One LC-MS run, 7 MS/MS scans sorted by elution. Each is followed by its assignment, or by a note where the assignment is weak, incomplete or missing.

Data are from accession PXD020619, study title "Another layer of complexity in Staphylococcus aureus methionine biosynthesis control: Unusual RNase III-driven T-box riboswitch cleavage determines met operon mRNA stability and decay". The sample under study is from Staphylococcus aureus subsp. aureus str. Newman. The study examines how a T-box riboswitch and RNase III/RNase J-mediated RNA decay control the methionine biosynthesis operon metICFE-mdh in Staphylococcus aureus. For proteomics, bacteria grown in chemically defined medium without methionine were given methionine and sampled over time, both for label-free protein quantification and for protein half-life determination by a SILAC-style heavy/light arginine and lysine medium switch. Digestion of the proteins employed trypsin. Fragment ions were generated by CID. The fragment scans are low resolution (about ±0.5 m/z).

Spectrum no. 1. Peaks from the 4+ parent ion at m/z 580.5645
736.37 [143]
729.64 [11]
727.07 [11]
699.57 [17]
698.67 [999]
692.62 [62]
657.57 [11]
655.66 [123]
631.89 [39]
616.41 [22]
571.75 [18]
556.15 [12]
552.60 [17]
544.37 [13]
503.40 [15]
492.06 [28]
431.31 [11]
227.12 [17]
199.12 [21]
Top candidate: ILEAINPEKDVDGFHPINIGK
Confidence: probable, 90%
Calculated monoisotopic mass: 2318.2270 Da
Explained peaks: y(20)+++ (736.37), y(18)+++ (655.66), y(17)+++ (631.89), y(9)++ (492.06), a(2) (199.12)

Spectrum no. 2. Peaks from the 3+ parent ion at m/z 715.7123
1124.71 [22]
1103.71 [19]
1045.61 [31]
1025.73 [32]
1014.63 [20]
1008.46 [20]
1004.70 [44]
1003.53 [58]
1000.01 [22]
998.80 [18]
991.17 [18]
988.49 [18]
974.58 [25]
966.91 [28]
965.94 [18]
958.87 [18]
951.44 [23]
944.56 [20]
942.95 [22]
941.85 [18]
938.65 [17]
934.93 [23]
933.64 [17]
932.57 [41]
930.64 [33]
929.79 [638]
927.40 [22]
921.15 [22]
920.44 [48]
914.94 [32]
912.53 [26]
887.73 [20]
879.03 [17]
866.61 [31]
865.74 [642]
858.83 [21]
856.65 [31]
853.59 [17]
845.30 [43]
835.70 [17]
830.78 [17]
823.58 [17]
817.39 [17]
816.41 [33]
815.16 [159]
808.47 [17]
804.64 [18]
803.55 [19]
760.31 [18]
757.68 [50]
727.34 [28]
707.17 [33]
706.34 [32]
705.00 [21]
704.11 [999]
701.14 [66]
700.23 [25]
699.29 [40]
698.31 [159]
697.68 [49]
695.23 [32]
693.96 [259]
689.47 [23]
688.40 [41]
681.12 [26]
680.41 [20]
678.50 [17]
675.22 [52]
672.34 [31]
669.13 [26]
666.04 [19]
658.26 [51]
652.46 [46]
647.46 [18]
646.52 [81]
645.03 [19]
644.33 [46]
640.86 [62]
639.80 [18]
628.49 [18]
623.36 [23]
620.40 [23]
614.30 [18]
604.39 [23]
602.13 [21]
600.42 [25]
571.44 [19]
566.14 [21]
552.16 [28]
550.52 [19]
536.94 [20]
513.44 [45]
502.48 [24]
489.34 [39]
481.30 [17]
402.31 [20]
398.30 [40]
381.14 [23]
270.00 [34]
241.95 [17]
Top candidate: [Acetyl]-MNKTDLINAVAEQADLTKK
Confidence: confident, 98%
Calculated monoisotopic mass: 2144.1147 Da
Explained peaks: y(16)++ (865.74), y(17)++ (929.79), y(15)++ (815.16), y(9) (1003.53), y(12)++ (644.33), y(9) 13C (1004.70), y(8) (932.57), y(4) (489.34), y(5) (604.39), y(8) 13C (933.64)

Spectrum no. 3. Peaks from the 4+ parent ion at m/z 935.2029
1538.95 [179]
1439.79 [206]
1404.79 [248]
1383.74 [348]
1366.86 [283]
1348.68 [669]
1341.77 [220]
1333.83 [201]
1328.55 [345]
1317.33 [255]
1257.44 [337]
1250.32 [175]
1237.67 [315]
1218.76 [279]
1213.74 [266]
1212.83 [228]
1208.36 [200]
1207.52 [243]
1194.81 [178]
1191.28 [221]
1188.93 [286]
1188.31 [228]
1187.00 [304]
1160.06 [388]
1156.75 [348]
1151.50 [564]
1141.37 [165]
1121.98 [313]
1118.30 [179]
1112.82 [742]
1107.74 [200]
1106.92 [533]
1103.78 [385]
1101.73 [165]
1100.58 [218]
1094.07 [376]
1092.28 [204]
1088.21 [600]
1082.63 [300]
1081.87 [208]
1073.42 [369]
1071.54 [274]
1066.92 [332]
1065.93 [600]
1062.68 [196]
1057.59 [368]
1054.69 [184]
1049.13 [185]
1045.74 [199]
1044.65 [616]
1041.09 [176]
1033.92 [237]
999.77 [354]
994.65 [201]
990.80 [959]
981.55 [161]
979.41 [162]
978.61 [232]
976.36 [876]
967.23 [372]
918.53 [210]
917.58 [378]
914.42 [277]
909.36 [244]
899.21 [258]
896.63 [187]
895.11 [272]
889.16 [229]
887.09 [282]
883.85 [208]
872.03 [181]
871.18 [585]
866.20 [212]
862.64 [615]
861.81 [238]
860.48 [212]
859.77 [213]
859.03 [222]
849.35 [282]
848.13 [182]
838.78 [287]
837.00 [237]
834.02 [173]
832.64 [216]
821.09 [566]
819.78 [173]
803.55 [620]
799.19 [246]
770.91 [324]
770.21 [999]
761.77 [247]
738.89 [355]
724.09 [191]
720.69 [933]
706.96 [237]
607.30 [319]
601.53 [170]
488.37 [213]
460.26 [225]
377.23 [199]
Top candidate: LIHGGHTTDDYTGAVTTPIYQTSTYLQDDIGDLR
Confidence: probable, 90%
Calculated monoisotopic mass: 3736.7857 Da
Explained peaks: b(15)++ (770.21), b(19)++ (976.36), b(31)+++ or b(21)-H2O++ (1112.82), y(7) (803.55), y(9) (1044.65), b(17)++ (871.18), b(20)++ (1057.59), y(17)++ (999.77), b(21)++ (1121.98), b(9)-H2O or y(8)-NH3 (914.42), y(10) (1207.52), y(4) (460.26), y(19)++ (1100.58), b(14) (1439.79), y(10) 13C (1208.36), y(9) 13C (1045.74)

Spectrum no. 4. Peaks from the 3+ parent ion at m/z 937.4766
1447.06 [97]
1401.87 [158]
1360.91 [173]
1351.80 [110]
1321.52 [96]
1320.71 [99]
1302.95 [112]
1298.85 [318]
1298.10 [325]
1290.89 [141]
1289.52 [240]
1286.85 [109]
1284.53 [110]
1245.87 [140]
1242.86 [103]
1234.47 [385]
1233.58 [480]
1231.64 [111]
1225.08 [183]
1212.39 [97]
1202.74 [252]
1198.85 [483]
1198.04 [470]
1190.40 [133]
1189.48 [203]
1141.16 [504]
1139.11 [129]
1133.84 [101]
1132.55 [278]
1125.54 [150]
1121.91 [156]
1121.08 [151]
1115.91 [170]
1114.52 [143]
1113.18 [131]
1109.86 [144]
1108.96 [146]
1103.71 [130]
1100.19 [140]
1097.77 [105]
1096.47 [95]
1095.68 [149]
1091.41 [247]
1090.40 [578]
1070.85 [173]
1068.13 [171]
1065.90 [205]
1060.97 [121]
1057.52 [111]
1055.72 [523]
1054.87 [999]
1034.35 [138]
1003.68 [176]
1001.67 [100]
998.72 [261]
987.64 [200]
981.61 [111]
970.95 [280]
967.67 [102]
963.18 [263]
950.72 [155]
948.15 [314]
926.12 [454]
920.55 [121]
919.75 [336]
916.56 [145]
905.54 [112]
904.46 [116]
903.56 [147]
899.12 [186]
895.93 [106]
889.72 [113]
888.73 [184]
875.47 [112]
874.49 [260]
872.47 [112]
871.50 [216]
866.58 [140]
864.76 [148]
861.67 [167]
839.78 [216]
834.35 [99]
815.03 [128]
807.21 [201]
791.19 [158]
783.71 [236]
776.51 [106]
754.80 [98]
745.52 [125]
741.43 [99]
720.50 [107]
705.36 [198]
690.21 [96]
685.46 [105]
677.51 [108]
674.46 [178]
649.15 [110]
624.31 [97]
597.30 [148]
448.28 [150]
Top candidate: VANYDNQSYAAVIVGLESSPEELITK
Confidence: probable, 90%
Calculated monoisotopic mass: 2809.4022 Da
Explained peaks: b(18)++ (948.15), y(10) (1132.55), b(15)++ (783.71), b(13)++ (705.36), y(19)++ or y(9) (1003.68), y(13) (1401.87), b(4) (448.28), y(8) (916.56), y(24)++ (1320.71)

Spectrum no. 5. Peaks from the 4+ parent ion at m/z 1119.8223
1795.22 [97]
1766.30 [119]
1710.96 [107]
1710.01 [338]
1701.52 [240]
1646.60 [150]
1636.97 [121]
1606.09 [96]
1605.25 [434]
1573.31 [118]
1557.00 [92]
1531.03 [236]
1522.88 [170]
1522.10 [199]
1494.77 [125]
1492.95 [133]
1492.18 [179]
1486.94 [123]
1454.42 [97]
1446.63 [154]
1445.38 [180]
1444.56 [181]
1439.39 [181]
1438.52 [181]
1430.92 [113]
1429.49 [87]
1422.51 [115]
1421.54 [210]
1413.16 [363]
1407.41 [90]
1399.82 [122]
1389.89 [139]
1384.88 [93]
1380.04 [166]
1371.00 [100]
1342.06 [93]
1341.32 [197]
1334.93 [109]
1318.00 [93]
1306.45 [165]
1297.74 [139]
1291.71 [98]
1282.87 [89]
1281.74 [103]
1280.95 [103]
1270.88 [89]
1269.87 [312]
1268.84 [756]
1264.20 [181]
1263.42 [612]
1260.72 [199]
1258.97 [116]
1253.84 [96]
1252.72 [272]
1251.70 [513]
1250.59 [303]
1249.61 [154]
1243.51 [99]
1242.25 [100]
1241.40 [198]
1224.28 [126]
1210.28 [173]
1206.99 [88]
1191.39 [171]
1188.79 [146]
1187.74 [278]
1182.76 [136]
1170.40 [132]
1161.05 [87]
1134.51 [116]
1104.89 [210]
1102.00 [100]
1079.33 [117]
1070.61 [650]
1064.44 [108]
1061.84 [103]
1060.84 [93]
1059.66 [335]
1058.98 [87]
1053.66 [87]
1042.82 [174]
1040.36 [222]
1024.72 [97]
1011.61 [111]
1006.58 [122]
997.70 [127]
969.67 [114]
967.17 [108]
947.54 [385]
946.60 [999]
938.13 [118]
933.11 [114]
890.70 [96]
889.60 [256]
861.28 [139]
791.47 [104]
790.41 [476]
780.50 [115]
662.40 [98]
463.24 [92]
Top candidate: QLVDIERDWIPEGEGQSLYIRPFVFATEGALGVGASHQYK
Confidence: possible, 45%
Other possibilities: QLVDLERDWIPEGEGQSLYIRPFVFATEGALGVGASHQYK [possible, 45%]
The I/L forms fit the peaks equally well.
Explained peaks, assuming the first: y(9) (946.60), b(10) (1268.84), y(30)+++ (1070.61), b(10)-NH3 (1251.70), y(7) (790.41), y(30)++ (1605.25), y(9) 13C (947.54), y(10) (1059.66), b(10) 13C (1269.87), y(12) (1187.74), b(10)-NH3 13C (1252.72), y(8) (889.60), b(24)++ (1421.54), y(28)++ (1492.18), y(24)++ (1306.45), y(12) 13C (1188.79), b(12) or b(25)++ (1494.77), y(14)-H2O (1399.82), b(31)++ (1766.30), b(8) (969.67), y(7) 13C (791.47), y(5) (662.40), y(8) 13C (890.70), y(10) 13C (1060.84)

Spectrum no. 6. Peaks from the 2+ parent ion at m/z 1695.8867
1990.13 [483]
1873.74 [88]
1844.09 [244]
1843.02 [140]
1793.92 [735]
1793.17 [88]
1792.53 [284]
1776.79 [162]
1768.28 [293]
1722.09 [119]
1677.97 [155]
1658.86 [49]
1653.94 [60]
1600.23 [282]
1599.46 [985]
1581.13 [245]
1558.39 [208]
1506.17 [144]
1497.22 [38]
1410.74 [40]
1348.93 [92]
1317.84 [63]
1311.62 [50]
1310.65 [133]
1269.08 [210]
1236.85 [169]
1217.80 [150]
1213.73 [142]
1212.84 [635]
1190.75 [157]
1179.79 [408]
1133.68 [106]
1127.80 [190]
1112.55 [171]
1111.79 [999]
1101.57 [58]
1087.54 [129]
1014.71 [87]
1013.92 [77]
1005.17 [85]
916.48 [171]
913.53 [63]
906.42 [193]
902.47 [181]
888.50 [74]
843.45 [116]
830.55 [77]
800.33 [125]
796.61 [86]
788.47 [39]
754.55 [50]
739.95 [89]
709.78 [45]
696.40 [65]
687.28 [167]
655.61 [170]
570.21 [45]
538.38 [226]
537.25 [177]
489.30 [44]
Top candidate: EYAIVNLDQLNKFEDGTEVTPALLVESGVVK
Confidence: probable, 90%
Calculated monoisotopic mass: 3389.7606 Da
Explained peaks: y(11) (1111.79), y(12) (1212.84), y(19) (1990.13), b(14) (1677.97), y(12) 13C (1213.73), y(18) (1843.02), y(16)++ (800.33), b(15) (1793.17), y(10) (1014.71), y(8) (830.55), y(5) (489.30)

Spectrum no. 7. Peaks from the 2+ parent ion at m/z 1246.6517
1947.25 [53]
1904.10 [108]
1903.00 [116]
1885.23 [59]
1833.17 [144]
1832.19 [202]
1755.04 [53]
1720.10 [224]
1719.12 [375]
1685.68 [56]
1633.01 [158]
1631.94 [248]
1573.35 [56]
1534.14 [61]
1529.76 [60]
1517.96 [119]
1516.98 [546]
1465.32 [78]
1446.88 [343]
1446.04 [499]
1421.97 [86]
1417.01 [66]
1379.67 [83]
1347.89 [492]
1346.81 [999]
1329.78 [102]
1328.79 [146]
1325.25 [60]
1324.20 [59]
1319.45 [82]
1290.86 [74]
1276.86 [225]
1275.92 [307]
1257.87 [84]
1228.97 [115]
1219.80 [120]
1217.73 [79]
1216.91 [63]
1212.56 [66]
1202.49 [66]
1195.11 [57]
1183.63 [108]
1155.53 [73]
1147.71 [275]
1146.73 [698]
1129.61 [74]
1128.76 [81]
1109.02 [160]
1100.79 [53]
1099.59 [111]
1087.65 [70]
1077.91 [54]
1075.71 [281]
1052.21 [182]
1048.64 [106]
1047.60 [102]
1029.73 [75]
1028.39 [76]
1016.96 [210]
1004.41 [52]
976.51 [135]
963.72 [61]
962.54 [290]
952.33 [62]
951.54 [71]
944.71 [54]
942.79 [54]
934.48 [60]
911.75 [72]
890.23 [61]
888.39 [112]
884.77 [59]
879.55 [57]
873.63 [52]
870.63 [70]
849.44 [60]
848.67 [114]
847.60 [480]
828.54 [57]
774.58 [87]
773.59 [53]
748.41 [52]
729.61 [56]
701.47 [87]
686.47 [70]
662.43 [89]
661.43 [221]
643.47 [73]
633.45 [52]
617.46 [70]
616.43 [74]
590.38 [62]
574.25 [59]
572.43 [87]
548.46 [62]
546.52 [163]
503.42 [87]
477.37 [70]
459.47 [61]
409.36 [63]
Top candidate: YIIAEALSDAVAEALDWDKASIK
Confidence: confident, 99%
Calculated monoisotopic mass: 2491.2846 Da
Explained peaks: y(12) (1346.81), y(10) or b(11) (1146.73), y(14) (1516.98), y(13) (1446.04), y(12) 13C (1347.89), y(7) (847.60), y(16) (1719.12), y(13) 13C (1446.88), y(11) (1275.92), y(8) (962.54), y(9) (1075.71), y(15) (1631.94), y(11) 13C (1276.86), y(16) 13C (1720.10), b(6) or y(6) (661.43), y(19)++ (1016.96), y(17) or b(17) (1832.19), y(20)++ (1052.21), y(5) (546.52), y(21)++ (1109.02), y(15) 13C (1633.01), b(13)-H2O or y(12)-H2O (1328.79), b(9) (976.51), y(14) 13C (1517.96), y(18) (1903.00), y(7) 13C (848.67), y(18) 13C (1904.10), b(10) (1047.60), b(5)-H2O (572.43), b(7) (774.58), y(11)-H2O (1257.87), b(11)-H2O or y(10)-H2O (1128.76), b(12) (1217.73), b(10)-H2O (1029.73), b(5) (590.38), y(8) 13C (963.72), y(18)-H2O (1885.23), y(8)-H2O (944.71), b(18) (1947.25), a(6) (633.45)